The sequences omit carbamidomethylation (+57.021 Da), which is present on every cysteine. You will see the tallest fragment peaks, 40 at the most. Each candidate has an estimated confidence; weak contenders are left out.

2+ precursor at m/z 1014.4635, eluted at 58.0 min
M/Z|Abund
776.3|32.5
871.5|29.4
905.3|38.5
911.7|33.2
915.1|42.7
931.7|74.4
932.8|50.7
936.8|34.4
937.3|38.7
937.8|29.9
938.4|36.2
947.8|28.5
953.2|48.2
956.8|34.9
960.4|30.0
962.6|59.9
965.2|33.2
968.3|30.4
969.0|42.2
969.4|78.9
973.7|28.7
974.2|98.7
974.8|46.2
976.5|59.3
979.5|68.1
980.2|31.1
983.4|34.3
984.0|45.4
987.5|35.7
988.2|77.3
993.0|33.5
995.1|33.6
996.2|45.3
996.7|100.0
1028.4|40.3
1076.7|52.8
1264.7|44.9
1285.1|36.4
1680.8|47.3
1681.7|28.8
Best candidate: AYIEASEDMLEDDVVSNK, 55% / AYIEAAEDM[Oxidation]LEDDVVSNK, 5%
The fragments do not clearly separate these candidates.
Neutral mass: 2026.912 Da
Interpreted peaks (best match):
mz,ion
776.3,y7
905.3,y8
1264.7,y11
1680.8,y15
1681.7,y15+i

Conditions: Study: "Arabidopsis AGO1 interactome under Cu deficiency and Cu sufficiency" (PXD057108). The sample analysed here came from Arabidopsis thaliana. Seedlings grown 12 days on Cu-sufficient or Cu-deficient plates; TST-AGO1 complexes purified on Strep-Tactin XT; short SDS-PAGE, in-gel trypsin digestion, C18 desalting; nanoLC C18 60 min gradient, Orbitrap Fusion positive DDA Top50 with CID ion-trap MS/MS. Recorded for this sample: strain: Col-0; material: seedlings; time: 12 days growth; extract: Strep-Tactin affinity purification of TST-AGO1 complexes. The protease here was trypsin. Instrument: Orbitrap Fusion, CID. Fragment tolerance: 0.5 m/z.